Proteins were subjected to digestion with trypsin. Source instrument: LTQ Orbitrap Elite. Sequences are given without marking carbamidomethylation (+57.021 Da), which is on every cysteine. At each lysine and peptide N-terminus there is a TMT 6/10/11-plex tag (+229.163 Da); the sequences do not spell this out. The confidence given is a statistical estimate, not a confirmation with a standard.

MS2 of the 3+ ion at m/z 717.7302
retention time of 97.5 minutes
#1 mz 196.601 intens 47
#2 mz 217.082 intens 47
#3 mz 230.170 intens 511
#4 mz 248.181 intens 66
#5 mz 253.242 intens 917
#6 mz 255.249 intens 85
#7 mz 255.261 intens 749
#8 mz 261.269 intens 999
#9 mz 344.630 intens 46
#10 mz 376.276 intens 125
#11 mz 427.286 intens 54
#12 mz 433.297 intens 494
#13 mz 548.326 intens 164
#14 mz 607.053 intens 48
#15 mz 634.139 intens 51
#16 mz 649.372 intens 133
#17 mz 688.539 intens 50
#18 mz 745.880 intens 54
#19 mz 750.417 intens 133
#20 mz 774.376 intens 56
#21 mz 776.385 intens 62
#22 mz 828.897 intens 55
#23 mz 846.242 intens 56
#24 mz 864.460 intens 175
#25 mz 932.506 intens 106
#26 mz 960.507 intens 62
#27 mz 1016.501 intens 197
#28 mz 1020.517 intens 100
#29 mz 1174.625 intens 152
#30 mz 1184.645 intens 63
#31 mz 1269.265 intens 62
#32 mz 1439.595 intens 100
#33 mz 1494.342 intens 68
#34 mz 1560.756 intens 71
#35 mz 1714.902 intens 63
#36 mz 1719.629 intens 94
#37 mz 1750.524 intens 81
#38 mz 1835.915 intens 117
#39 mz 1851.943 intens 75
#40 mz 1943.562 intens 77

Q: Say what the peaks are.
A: 376.276 [y1 +K] | 433.297 [y2 +G] | 548.326 [y3 +N[Deamidated]] | 649.372 [y4 +T] | 750.417 [y5 +T] | 864.460 [y6 +N] | 932.506 [b4] | 1174.625 [b6 +LE] | 230.170 [intact tag]

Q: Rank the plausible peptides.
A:
1. DDKDLEINTTN[Deamidated]GK	very strong

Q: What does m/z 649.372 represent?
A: It is y4 at m/z 649.372: the last 4 residues (TNGK), charge 1+.

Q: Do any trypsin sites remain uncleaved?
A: Count: 1. Location: after K3.

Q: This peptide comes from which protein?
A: Uncharacterized protein (MGAL_10B029100, A0A8B6DM52), residues 393 to 405 (other genes whose proteins hold it: 1).

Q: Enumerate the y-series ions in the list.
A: y1, y2, y3, y4, y5 and y6.